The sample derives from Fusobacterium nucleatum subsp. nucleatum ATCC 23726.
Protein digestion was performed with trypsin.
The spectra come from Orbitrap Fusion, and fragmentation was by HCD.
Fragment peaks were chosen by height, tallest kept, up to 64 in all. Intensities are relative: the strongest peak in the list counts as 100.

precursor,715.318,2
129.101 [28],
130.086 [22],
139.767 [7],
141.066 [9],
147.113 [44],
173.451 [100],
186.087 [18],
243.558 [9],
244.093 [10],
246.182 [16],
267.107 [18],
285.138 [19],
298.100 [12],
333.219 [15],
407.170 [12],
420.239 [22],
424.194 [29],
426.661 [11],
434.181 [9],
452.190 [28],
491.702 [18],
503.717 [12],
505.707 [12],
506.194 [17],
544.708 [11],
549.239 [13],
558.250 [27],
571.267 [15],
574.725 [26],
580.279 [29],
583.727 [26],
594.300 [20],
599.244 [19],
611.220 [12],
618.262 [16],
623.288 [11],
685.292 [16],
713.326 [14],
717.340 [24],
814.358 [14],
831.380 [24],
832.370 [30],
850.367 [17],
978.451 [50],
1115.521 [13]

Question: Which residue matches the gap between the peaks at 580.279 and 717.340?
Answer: Measured gap 137.061 versus residue mass 137.059: a match to histidine (H).

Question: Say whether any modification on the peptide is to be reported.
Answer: Yes: carbamidomethylation on C8.

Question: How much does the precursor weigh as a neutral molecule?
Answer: 1428.621 Da; that is (m/z − 1.00728) times 2.

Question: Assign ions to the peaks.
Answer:
* 147.113 = y1
* 246.182 = y2
* 333.219 = y3
* 420.239 = y4
* 580.279 = y5
* 717.340 = y6
* 831.380 = y7
* 978.451 = y8
* 1115.521 = y9
* 558.250 = y9^2
* 186.087 = b2
* 452.190 = b4
* 850.367 = b7
* 505.707 = b8^2
* 129.101 = y1-H2O
* 130.086 = y1-NH3
* 814.358 = y7-NH3
* 298.100 = b3-NH3
* 434.181 = b4-H2O
* 583.727 = b10-H2O^2
* 424.194 = a4
* 244.093 = int NE
* 267.107 = int EH
* 285.138 = int HF

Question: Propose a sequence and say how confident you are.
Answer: ANEHFNHC[Carbamidomethyl]SSVK - 0.99

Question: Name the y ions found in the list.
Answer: y1, y2, y3, y4, y5, y6, y7, y8 and y9.